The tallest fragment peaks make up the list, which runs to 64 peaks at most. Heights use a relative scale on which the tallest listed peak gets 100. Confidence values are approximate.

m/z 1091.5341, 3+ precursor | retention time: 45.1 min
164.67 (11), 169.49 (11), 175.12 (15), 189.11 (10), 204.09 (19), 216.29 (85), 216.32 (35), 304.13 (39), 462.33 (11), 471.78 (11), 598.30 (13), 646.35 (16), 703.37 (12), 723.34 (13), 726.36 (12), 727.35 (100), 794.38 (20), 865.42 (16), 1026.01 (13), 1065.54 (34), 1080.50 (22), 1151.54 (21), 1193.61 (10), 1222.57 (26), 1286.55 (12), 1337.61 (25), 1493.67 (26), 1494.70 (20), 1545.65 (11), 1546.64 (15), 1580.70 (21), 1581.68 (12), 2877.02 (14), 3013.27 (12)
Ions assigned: y1 = 175.12; b6 = 598.30; y5 = 723.34; b13++ = 726.36; b7 = 727.35; y6 = 794.38; y7 = 865.42; b19++ = 1026.01; b10 = 1065.54; y9 = 1080.50; y10 = 1151.54; y11 = 1222.57; y12 = 1337.61; y28++ = 1494.70
Hits: {"RQGGQAEPLQKEELQSGVDAANTAAQEYQR": 0.90}
Modified residues: none
Explained intensity: 47%
Source protein: Ras GTPase-activating-like protein IQGAP1 (IQGAP1, A0A3Q1MIB0)
Protein positions: 358-387
Measured neutral mass: 3271.580 Da

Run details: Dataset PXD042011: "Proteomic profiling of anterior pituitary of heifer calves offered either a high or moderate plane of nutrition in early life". Sample source (organism): Bos taurus. Conditions of this sample: material: anterior pituitary; time: 21 weeks of age. Cleaved with trypsin. The fragmentation method was HCD, and the measurements were made on Q Exactive HF.